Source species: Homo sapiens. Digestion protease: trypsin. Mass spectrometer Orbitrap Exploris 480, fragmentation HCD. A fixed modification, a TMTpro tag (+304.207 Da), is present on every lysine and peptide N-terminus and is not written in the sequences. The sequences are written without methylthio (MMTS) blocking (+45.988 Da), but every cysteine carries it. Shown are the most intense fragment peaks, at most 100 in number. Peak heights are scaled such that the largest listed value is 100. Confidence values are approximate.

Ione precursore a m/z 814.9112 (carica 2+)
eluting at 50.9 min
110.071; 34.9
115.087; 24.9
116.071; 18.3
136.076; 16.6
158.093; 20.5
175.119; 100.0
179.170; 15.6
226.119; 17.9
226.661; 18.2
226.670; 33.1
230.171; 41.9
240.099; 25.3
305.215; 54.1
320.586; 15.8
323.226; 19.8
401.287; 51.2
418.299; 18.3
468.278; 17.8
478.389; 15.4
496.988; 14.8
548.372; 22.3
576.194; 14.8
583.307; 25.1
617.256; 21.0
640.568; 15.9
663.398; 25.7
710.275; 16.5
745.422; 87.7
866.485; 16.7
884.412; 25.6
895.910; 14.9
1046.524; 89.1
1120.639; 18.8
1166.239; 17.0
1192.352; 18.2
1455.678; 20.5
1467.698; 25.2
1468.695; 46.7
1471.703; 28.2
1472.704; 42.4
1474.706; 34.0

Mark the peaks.
175.119  y1 +R
401.287  y3 +LI
745.422  y6 +NTE
1046.524  y8 +WD
468.278  b1 +Y
583.307  b2 +D
884.412  b4 +WD
158.093  y1-NH3
136.076  imm(Y)
305.215  tag ion

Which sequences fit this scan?
#1 YDWDNTELIR	confident, 98%

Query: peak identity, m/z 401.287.
mz=401.287; ion=y3; description=the last 3 residues (LIR), charge 1+

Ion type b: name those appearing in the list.
b1, b2 and b4.

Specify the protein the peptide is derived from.
Coatomer subunit beta' (COPB2, P35606), residues 450 to 459.

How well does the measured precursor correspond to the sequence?
Compared with the calculated m/z (814.9156), the error amounts to -5.4 ppm.